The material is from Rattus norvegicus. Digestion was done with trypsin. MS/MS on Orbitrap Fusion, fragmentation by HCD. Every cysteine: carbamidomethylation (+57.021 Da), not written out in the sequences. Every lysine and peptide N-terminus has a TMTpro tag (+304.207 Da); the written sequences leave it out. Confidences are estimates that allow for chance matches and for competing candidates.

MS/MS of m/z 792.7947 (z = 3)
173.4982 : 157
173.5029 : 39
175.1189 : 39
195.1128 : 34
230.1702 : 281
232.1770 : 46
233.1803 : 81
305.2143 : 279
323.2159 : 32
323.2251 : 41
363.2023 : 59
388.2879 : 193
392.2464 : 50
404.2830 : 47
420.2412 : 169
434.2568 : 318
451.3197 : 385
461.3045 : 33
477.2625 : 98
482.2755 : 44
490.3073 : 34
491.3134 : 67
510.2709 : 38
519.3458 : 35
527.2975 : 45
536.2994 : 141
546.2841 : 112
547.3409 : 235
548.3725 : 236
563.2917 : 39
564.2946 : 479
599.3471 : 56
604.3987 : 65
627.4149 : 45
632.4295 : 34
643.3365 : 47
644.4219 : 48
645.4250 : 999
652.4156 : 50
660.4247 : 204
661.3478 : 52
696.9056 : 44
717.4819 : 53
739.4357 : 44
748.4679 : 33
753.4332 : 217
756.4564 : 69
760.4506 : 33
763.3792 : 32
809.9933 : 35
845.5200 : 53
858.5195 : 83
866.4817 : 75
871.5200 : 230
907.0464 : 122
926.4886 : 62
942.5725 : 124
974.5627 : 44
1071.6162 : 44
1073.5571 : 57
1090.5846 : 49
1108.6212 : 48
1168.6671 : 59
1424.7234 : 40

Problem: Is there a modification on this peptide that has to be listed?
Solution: No, nothing to report.

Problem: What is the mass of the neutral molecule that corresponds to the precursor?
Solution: Multiplying (m/z − 1.00728) by 3 gives a neutral mass of 2375.362 Da.

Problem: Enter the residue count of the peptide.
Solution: The peptide is 14 residues long.

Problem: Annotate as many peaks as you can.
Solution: 451.3197: y1 +K | 548.3725: y2 +P | 645.4250: y3 +P | 323.2159: y3^2 | 871.5200: y5 +PE | 652.4156: y6^2 +K | 809.9933: y9^2 +PAF | 858.5195: y10^2 +P | 907.0464: y11^2 +P | 420.2412: b1 +D | 477.2625: b2 +G | 564.2946: b3 +S | 661.3478: b4 +P | 926.4886: b7 +PPA | 1073.5571: b8 +F | 753.4332: b9^2 +K | 866.4817: b11^2 +PE | 627.4149: y3-H2O | 756.4564: y4-H2O | 546.2841: b3-H2O | 643.3365: b4-H2O | 392.2464: a1 | 536.2994: a3 | 195.1128: internal-PP | 363.2023: internal-PPPA | 510.2709: internal-PPPAF | 748.4679: internal-PAFK | 845.5200: internal-PPAFK | 942.5725: internal-PPPAFK | 974.5627: internal-PAFKPE | 305.2143: tag ion

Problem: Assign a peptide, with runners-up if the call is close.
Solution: DGSPPPAFKPEPPK
Confidence in the match: 0.99
Other possibilities: none in contention

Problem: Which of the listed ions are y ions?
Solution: y1, y2, y3, y5, y6, y9, y10 and y11.

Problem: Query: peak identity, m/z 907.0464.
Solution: The peak at m/z 907.0464 is the ion y11^2, which here means the last 11 residues (PPPAFKPEPPK), charge 2+.

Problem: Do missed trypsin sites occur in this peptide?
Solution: Count: 0.

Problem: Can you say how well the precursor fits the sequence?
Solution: Expected m/z 792.7963; deviation -2.0 ppm.